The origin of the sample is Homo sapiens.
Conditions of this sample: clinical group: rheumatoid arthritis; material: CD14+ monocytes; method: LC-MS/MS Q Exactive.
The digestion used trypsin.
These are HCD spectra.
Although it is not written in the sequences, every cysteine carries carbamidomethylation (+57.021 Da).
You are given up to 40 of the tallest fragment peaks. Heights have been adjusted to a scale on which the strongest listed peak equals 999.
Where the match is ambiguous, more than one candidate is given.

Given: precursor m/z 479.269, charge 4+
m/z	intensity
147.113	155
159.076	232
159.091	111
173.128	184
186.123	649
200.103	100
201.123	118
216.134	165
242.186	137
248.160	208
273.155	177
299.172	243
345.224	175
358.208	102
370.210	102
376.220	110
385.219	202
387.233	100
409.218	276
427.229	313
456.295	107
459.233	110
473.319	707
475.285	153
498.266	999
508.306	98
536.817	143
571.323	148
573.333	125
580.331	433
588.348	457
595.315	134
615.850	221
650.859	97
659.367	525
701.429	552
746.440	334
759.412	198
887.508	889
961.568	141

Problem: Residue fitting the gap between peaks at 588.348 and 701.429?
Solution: Gap of 113.081 observed, consistent with residue mass 113.084 for leucine or isoleucine (L/I).

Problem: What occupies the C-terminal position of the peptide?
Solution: Lysine [K].

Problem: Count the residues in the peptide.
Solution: 18 residues in total.

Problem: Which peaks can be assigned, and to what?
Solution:
| m/z | ion |
|---|---|
| 147.113 | y1 |
| 159.076 | internal-SA |
| 159.091 | imm. W |
| 186.123 | internal-GK |
| 200.103 | internal-QA |
| 273.155 | internal-SGK |
| 299.172 | b3 |
| 385.219 | internal-GKQA |
| 409.218 | b4-H2O |
| 427.229 | b4 |
| 456.295 | y4-NH3 |
| 459.233 | internal-SGKW |
| 473.319 | y4 |
| 498.266 | b5 |
| 508.306 | y8^2 |
| 536.817 | y9^2 |
| 571.323 | y5-NH3 |
| 580.331 | y10^2 |
| 588.348 | y5 |
| 615.850 | y11^2 |
| 650.859 | y12-NH3^2 |
| 659.367 | y12^2 |
| 701.429 | y6 |
| 887.508 | y7 |

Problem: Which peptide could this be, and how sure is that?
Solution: [+42.0106]-AGKQAVSASGKWLDGIRK
Probability: 0.99
Could also be: none
Likely also present: IKLGIKSLVSKGTLVQTK, 4+, precursor 479.06. Ions: b2 242.186, y2 248.160, y3 376.220, y4 475.285, y7 746.440, y9 961.568